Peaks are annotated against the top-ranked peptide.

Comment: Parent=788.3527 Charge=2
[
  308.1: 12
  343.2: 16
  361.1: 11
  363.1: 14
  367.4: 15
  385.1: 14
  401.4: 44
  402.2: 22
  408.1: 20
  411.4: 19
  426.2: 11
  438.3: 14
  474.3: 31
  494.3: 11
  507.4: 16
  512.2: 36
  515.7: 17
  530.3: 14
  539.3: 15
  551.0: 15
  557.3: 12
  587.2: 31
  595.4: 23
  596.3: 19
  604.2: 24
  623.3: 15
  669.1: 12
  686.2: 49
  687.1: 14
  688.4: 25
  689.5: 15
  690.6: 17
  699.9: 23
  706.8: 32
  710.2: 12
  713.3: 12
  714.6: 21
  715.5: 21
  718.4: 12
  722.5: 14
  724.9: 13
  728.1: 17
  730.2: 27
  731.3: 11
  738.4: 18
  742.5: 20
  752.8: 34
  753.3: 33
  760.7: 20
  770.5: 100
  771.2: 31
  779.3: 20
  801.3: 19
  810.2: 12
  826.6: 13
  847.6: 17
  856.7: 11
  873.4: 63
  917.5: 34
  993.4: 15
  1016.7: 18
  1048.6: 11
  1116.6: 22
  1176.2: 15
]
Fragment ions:
401.4: y3
530.3: y4
587.2: y5
688.4: y6
917.5: y9
752.8: y14++
730.2: b7
801.3: b8
713.3: b7-NH3
779.3: p-H2O++
731.3: b7 isotope
Peptide call: AQAEC[+57.0215]VAASTGEPER
Assignment confidence: 99%
Lower-ranked matches: none
Mods: carbamidomethylation on C5; Monoisotopic mass: 1574.6995 Da; Precursor error: -5.5 ppm

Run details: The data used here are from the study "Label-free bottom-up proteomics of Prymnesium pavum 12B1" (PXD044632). Biological source: Prymnesium parvum. Recorded for this sample: strain: 12B1; material: lyophilized cell pellet; extract: tryptic peptides (urea/SDS lysate). Enzyme: trypsin. Mass spectrometer Orbitrap Fusion, fragmentation CID. MS2 resolution: low (0.5 m/z tolerance).